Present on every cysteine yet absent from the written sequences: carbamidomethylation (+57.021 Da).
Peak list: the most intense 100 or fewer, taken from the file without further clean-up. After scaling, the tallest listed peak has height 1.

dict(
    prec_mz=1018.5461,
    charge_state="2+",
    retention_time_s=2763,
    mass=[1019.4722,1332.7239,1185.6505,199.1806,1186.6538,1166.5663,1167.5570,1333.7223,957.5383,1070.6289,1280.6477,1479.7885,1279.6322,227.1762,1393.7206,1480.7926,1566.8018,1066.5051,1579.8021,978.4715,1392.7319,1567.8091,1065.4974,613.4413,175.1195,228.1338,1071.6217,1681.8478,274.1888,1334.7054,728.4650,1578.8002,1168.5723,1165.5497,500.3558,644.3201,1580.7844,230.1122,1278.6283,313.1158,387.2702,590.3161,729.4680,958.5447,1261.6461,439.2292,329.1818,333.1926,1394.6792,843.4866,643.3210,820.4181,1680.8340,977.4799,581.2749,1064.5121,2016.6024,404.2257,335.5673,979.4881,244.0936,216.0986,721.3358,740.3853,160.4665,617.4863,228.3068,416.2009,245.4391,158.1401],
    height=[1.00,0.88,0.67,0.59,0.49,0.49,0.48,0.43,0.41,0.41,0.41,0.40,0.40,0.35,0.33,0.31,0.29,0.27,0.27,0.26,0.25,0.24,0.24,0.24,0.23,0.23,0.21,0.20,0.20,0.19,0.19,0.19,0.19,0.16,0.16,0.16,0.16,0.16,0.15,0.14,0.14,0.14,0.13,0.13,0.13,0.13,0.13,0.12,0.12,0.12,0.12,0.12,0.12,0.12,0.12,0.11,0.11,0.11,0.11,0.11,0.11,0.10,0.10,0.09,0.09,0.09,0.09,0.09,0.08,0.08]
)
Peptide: LLENSFFDLNDDILIVR
ID confidence: 99%
Chemical formula: C93H146N22O29 | Precursor mass error: +7.4 ppm | Explained intensity: 47% | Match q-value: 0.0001 | Order taken from the database: none
Identified fragments: 175.1195 [y1] | 199.1806 [a2] | 216.0986 [int(EN-CO)] | 227.1762 [b2] | 244.0936 [int(EN)] | 274.1888 [y2] | 387.2702 [y3] | 500.3558 [y4] | 613.4413 [y5] | 728.4650 [y6] | 729.4680 [y6 13C] | 740.3853 [y12++] | 843.4866 [y7] | 957.5383 [y8] | 958.5447 [y8 13C] | 1070.6289 [y9] | 1185.6505 [y10] | 1186.6538 [y10 13C] | 1332.7239 [y11] | 1333.7223 [y11 13C] | 1479.7885 [y12] | 1480.7926 [y12 13C] | 1566.8018 [y13] | 1567.8091 [y13 13C] | 1680.8340 [y14] | 1681.8478 [y14 13C]
Further peaks fit a co-eluting peptide: INTQWLLTSGTTEANAWK (2+, m/z 1017.52): 228.1338 [b2] | 329.1818 [b3] | 333.1926 [y2] | 643.3210 [b5] | 1165.5497 [y11] | 1278.6283 [y12]

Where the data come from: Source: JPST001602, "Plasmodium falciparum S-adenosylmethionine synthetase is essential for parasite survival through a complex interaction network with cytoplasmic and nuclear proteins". The sample: organism: Plasmodium falciparum; strain: NF54; extract: streptavidin pull-down of biotinylated proteins; method: nanoLC-MS/MS Orbitrap Exploris 480 DDA positive mode. Peptides were generated by digestion with trypsin. The peptide ions were fragmented by HCD.